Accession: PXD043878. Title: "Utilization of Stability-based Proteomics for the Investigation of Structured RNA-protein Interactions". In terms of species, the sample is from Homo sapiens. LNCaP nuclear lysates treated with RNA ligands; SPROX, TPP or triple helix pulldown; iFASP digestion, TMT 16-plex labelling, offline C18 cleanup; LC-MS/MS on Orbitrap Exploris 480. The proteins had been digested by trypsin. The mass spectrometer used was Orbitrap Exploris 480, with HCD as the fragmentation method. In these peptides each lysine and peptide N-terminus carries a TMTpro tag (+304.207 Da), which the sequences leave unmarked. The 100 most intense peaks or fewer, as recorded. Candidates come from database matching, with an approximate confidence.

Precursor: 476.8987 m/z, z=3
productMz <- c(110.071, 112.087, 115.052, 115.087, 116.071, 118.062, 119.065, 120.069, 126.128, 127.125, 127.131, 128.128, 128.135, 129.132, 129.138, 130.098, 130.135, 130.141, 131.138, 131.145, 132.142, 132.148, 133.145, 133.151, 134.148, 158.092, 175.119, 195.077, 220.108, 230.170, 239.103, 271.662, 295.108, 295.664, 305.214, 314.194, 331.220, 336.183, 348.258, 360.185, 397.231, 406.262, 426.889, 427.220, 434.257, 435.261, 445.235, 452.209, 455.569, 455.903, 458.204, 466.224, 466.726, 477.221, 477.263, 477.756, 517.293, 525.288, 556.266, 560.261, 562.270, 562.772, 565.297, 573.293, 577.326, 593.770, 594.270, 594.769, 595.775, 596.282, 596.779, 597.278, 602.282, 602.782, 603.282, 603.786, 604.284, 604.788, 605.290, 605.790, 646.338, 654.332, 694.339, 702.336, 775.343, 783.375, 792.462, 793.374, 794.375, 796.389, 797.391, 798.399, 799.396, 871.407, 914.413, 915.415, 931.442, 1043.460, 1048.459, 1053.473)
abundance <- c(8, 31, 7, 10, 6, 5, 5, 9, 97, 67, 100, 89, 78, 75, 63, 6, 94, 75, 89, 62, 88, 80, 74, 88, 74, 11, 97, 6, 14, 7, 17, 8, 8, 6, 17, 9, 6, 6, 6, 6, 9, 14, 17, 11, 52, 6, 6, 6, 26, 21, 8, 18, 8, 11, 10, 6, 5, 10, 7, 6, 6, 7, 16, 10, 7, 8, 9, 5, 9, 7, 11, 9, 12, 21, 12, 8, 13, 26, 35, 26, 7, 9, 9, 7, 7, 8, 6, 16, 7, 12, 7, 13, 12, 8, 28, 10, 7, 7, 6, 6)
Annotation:
- 175.12: y1
- 331.22: y2
- 295.66: y4^2
- 360.19: y5^2
- 434.26: b1
- 158.09: y1-NH3
- 314.19: y2-NH3
- 445.24: y3-NH3
- 573.29: y4-NH3
- 702.34: y5-NH3
- 931.44: y7-CH4SO
- 517.29: b2-CH4SO
- 646.34: b3-CH4SO
- 406.26: a1
- 455.57: precursor-CH4SO^3
- 112.09: imm. R-NH3
- 305.21: tag ion
- 126.13: reporter
- 127.13: reporter
- 127.13: reporter
- 128.13: reporter
- 128.14: reporter
- 129.13: reporter
- 129.14: reporter
- 130.14: reporter
- 130.14: reporter
- 131.14: reporter
- 131.15: reporter
- 132.14: reporter
- 132.15: reporter
- 133.15: reporter
- 133.15: reporter
- 134.15: reporter
- 435.26: b1 13C
- 455.90: precursor-CH4SO^3 13C
Top candidate: EM[Oxidation]EEQMRR
Probability correct: 0.95
Elemental formula: C50[13C]7H98N16[15N]2O20S2
Calculated monoisotopic mass: 1427.6822 Da
Mass error: -5.5 ppm
Explained intensity: 71%
Bond coverage: 5 of 7
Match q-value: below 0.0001
Protein match: Splicing factor, proline- and glutamine-rich (SFPQ, P23246)
Position in protein: 584-591
Organism: Homo sapiens